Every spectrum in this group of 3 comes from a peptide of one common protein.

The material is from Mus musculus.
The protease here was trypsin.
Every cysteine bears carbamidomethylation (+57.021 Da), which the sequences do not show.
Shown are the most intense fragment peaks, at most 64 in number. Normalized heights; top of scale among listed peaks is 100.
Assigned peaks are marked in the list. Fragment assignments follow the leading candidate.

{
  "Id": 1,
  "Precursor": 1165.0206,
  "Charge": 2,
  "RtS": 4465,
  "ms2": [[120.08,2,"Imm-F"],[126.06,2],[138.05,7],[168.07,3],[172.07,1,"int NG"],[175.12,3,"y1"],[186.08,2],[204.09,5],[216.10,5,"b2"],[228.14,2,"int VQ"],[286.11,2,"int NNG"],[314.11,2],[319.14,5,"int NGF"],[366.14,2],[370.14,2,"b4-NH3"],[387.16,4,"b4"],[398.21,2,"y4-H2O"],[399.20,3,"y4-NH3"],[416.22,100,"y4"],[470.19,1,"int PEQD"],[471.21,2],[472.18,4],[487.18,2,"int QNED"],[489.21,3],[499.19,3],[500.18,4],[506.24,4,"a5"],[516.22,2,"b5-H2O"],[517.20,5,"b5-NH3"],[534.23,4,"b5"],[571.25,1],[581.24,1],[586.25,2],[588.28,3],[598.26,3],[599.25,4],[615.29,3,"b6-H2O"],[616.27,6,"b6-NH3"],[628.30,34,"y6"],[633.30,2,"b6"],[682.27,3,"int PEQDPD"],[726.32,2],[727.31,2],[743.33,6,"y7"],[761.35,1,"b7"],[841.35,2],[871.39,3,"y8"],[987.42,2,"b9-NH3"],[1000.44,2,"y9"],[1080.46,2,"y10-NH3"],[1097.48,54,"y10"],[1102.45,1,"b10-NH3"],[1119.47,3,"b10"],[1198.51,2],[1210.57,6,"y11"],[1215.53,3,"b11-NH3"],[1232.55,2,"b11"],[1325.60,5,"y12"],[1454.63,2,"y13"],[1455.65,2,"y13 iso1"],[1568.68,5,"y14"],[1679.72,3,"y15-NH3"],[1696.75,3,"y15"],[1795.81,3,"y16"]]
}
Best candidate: TNNGFVQNEDIPEQDPDPGSR
Assignment confidence: 99%

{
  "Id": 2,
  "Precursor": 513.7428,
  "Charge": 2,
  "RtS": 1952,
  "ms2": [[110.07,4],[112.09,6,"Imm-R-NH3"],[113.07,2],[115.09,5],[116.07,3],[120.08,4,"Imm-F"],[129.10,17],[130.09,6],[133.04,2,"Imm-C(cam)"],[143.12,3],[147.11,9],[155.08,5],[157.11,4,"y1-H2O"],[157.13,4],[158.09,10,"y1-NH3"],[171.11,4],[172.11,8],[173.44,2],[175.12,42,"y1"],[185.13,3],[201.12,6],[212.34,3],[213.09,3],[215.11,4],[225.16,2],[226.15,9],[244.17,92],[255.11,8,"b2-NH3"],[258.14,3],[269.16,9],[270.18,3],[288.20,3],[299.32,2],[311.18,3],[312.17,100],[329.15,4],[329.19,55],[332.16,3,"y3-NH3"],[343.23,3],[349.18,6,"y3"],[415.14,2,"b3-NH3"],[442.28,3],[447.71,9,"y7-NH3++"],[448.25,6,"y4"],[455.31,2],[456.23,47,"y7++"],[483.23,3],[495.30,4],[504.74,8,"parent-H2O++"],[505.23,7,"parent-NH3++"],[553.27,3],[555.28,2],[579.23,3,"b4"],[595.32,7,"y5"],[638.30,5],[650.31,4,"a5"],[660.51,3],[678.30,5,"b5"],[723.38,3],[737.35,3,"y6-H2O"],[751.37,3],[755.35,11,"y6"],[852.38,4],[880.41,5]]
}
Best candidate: DRCFVSSR
Assignment confidence: 99%

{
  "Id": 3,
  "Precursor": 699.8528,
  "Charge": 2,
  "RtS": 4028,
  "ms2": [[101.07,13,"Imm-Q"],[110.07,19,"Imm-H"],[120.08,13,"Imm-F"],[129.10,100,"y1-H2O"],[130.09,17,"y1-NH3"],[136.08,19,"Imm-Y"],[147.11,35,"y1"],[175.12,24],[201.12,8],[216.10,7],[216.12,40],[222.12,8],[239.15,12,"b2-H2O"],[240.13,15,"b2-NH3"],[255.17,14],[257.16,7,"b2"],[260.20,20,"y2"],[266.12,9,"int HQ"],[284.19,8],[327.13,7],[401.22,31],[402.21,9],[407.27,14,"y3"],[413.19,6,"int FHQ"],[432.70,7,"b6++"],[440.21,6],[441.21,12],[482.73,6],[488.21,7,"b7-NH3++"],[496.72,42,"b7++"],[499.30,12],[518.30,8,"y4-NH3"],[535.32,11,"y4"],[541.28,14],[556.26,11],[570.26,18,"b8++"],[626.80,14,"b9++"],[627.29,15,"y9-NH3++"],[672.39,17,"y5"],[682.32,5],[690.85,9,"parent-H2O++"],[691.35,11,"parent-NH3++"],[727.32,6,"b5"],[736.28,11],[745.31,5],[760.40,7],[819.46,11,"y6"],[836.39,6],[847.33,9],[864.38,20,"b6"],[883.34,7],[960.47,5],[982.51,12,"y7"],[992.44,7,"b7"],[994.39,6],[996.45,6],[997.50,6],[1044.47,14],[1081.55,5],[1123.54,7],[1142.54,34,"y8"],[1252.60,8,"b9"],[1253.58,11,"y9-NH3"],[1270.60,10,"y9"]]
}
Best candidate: KQCYFHQFLK
Assignment confidence: 99%

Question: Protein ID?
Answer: Amino acid transporter heavy chain SLC3A1 (Slc3a1, Q91WV7).

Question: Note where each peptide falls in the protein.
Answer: TNNGFVQNEDIPEQDPDPGSR (20-40), KQCYFHQFLK (270-279), DRCFVSSR (664-671).

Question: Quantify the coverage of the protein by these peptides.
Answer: Sequence coverage is 6% (39 of 685 residues).